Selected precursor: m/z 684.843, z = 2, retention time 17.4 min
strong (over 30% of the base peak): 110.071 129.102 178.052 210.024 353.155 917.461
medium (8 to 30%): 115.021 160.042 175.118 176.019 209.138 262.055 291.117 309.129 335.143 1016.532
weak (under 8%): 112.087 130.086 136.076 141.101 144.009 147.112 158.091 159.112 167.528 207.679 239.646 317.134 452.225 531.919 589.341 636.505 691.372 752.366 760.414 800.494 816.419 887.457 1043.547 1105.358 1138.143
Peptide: NTHVPEATSLSGR 90%
Modified residues: none | Chemical formula: C56H93N19O21 | Backbone bonds with an ion: 4 of 12 | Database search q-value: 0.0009 | Protein's organism: Streptomyces coelicolor | Observed mass: 1367.671 Da
Fragment annotation: 110.071: immonium H, 112.087: immonium R-NH3, 158.091: y1-NH3, 175.118: y1, 335.143: b3-H2O, 353.155: b3, 452.225: b4, 691.372: y7, 917.461: y9, 1016.532: y10

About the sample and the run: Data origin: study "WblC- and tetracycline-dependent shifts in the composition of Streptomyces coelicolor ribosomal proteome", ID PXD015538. The material is from Streptomyces coelicolor A3(2). Conditions of this sample: strain: A3(2); material: 70S ribosome fraction; genotype: wblC deletion mutant; treatment: tetracycline; dose: 0.25 µg/ml; time: 2 h. Protein cleavage by trypsin. Tandem mass spectra were obtained on Q Exactive by means of HCD fragmentation.